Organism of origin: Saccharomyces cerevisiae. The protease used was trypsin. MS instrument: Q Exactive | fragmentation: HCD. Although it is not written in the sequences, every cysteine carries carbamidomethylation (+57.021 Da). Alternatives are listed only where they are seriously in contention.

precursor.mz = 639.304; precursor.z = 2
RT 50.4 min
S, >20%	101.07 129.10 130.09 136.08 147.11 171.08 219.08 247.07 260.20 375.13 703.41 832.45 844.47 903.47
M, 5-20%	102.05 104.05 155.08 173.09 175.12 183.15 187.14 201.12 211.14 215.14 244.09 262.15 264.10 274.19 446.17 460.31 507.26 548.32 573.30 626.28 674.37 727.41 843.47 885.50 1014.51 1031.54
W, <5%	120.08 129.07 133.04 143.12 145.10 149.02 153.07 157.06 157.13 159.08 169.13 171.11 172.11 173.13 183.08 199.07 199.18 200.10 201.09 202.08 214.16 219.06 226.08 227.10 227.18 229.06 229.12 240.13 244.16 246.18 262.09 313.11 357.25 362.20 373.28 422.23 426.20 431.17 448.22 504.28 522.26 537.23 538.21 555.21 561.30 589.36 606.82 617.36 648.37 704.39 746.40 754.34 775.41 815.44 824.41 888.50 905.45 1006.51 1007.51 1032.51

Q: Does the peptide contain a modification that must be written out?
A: None to report.

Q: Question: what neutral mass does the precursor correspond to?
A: Taking the proton mass 1.00728 off the m/z and then multiplying by 2 gives 1276.593 Da.

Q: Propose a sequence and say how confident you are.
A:
1. DMQAENESLIK 99%

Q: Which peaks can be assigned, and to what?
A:
imm(Q): 101.07
imm(E): 102.05
imm(M): 104.05
y_1-H2O: 129.10
y_1-NH3: 130.09
y_1: 147.11
int QA-CO: 172.11
int AE-CO: 173.09
int SL-CO: 173.13
int AE-H2O: 183.08
int LI-CO: 199.18
int QA: 200.10
int AE: 201.09
int SL: 201.12
a_2: 219.08
int EN-H2O: 226.08
int LI: 227.18
b_2-H2O: 229.06
int EN: 244.09
b_2: 247.07
y_2: 260.20
y_3: 373.28
b_3: 375.13
b_4: 446.17
y_4: 460.31
y_9-H2O^2: 507.26
y_5: 589.36
y_6: 703.41
y_7: 832.45
y_8: 903.47
y_9-NH3: 1014.51
y_9: 1031.54